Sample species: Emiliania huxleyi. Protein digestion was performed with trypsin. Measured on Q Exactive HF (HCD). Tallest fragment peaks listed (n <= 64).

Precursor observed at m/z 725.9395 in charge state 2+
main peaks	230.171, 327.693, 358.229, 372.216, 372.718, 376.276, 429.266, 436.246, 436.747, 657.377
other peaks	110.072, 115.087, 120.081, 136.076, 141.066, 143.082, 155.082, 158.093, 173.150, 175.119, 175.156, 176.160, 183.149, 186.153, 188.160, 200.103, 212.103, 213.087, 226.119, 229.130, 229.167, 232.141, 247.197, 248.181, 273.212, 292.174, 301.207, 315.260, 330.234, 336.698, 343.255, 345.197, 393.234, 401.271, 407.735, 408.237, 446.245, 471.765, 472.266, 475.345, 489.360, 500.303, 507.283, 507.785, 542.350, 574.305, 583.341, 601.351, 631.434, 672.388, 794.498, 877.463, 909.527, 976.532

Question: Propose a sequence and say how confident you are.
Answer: [TMT6plex]-QAIDYGVVK[TMT6plex]
Match probability: 0.99

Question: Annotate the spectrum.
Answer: y1 at 376.276, y2 at 475.345, y4 at 631.434, y5 at 794.498, y6 at 909.527, b1 at 358.229, b2 at 429.266, b3 at 542.350, b4 at 657.377, b6 at 877.463, b7 at 976.532, a1 at 330.234, a2 at 401.271, immonium Y at 136.076, tag ion at 230.171

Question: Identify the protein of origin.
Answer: fructose-bisphosphate aldolase (J3RXY9), residues 345 to 353.

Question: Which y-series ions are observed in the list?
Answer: y1, y2, y4, y5 and y6.